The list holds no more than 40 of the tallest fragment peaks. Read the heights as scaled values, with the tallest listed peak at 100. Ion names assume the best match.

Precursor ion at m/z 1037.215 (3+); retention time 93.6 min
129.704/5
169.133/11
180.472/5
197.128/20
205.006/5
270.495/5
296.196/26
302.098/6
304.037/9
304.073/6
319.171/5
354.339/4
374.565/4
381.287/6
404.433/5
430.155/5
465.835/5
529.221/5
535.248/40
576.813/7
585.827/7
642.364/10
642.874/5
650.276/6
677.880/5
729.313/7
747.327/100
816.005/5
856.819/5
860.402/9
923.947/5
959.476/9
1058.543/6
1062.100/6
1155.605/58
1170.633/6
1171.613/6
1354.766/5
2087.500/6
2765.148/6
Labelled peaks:
319.17 y3 +GSR
535.25 y5 +SE
650.28 y6 +N[Deamidated]
747.33 y7 +P
860.40 y8 +I
959.48 y9 +V
1058.54 y10 +V
1155.61 y11 +P
1170.63 b12
1354.77 b14 +IA
729.31 y7-18
169.13 internal PV-28
197.13 internal PV
296.20 internal PVV
Candidates:
  IVGIDLGTTNSVIAVVESGEPVVIPN[Deamidated]SEGSR, probability 90%
Modifications: deamidation on N26
Molecular formula: C134H225N35O49
Explained intensity: 67%
Cleavages seen: 10 of 30
Observed mass: 3108.623 Da
Order taken from the database: I1-V12, I13-A14, V15-E20, S27-E28, G29-R31

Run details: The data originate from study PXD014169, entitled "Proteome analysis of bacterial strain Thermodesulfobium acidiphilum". The sample derives from Thermodesulfobium acidiphilum. Experimental condition: run type: fraction series; strain: 3127-1; material: cells; extract: tryptic peptides, SCX fractionated. Peptides were produced with trypsin as the protease. The instrument in this experiment was Q Exactive; ions were fragmented by HCD.